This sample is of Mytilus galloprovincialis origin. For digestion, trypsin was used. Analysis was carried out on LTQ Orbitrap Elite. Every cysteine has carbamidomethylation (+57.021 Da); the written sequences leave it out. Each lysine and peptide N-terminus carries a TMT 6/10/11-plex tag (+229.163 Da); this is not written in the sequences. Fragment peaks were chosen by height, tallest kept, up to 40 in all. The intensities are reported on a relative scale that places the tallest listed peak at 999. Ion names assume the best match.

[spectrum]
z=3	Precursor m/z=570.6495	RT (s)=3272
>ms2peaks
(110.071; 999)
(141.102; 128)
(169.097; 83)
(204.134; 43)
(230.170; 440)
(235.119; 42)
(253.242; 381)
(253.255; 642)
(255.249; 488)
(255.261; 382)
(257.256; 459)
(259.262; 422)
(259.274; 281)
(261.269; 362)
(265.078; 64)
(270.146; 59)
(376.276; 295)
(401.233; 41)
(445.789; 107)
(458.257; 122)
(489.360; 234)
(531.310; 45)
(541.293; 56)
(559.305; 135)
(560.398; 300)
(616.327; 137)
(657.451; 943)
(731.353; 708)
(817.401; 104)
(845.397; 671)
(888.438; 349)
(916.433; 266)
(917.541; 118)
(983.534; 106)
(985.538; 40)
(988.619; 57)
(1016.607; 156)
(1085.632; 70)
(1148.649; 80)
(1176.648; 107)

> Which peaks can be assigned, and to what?
mz,ion
376.276,y_1
489.360,y_2
560.398,y_3
657.451,y_4
401.233,b_3
458.257,b_4
559.305,b_5
616.327,b_6
731.353,b_7
845.397,b_8
916.433,b_9
541.293,b_5-H2O
531.310,a_5
817.401,a_8
888.438,a_9
141.102,int(PA-CO)
169.097,int(PA)
235.119,int(HP)
110.071,H immonium
230.170,cleaved tag

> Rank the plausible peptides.
GGGGTGDNAHPALK (firm)